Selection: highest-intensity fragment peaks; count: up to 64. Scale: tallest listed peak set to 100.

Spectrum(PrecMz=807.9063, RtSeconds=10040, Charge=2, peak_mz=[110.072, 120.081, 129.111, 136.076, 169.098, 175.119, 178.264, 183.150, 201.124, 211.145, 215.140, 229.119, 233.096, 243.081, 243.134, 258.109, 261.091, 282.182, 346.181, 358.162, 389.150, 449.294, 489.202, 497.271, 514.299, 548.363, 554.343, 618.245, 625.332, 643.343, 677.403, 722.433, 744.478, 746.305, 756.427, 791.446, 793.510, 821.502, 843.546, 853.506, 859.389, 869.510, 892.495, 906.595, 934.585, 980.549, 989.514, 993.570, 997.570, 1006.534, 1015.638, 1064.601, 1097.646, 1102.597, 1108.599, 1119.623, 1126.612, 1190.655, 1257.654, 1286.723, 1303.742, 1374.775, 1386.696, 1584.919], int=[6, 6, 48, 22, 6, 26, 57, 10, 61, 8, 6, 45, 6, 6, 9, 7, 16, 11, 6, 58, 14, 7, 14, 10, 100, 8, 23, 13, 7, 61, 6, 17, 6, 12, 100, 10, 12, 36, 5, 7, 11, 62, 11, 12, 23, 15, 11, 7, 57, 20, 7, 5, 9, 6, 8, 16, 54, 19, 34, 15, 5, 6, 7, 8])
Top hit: DLEMEQIIEPLER (low, 50%); alternatively DLEMEQILEPLER (low, 50%)
Assigned peaks (top candidate): 175.119: y1, 183.150: int PL-CO, 201.124: a2, 211.145: int PL, 215.140: int LE-CO, 229.119: b2, 233.096: int EM-CO, 243.081: int EM-H2O, 243.134: int LE, 258.109: int EQ, 261.091: int EM, 358.162: b3, 389.150: int MEQ, 489.202: b4, 497.271: y4-NH3, 514.299: y4, 618.245: b5, 625.332: y5-H2O, 643.343: y5, 746.305: b6, 756.427: y6, 859.389: b7, 869.510: y7, 980.549: y8-NH3, 997.570: y8, 1108.599: y9-H2O, 1126.612: y9, 1257.654: y10, 1386.696: y11

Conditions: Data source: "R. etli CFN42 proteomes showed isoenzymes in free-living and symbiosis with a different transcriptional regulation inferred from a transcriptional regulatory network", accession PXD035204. The sample originates from Rhizobium etli CFN 42. Recorded for this sample: strain: CFN42; material: free-living cells; setting: free-living culture; time: 6 h growth; medium: minimal medium with ammonium chloride and succinate. Enzyme used for proteolysis: trypsin. Spectra from LTQ, fragmentation method HCD.